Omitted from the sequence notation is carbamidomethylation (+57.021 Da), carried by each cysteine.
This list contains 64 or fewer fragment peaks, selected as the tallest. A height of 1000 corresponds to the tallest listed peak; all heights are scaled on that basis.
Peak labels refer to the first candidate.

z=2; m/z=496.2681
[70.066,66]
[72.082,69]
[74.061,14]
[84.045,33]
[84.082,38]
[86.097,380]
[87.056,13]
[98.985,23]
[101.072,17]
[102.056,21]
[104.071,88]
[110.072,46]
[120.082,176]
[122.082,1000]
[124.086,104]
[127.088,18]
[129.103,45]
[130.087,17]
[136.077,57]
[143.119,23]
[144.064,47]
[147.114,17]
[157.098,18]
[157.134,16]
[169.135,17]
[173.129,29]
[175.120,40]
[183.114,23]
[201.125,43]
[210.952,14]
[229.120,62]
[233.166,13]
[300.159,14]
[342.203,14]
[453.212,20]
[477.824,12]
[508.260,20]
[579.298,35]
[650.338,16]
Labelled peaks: 175.120 (y1), 508.260 (y4), 579.298 (y5), 650.338 (y6), 229.120 (b2), 342.203 (b3), 201.125 (a2), 300.159 (int. DLA), 74.061 (imm T), 86.097 (imm L/I)
Top candidate: IDLAAMTTR
Chance of being right: 99%
Molecular formula: C41H74N12O14S | Calculated monoisotopic mass: 990.5168 Da | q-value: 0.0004 | Species: Ixodes scapularis | Observed mass: 990.522 Da | Residues whose order the peaks leave open: I1-D2, M6-T8

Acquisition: The study's record names Ixodes scapularis and Oryctolagus cuniculus. Laser-captured cement from skin cryosections extracted in urea buffer, reduced (TCEP), alkylated (iodoacetamide), trypsin-digested in solution; nanoflow reversed-phase C18 LC-MS/MS on Easy NanoLC II with Q Exactive, searched against tick and rabbit proteins. Peptides were generated by digestion with trypsin. Recorded on Q Exactive HF.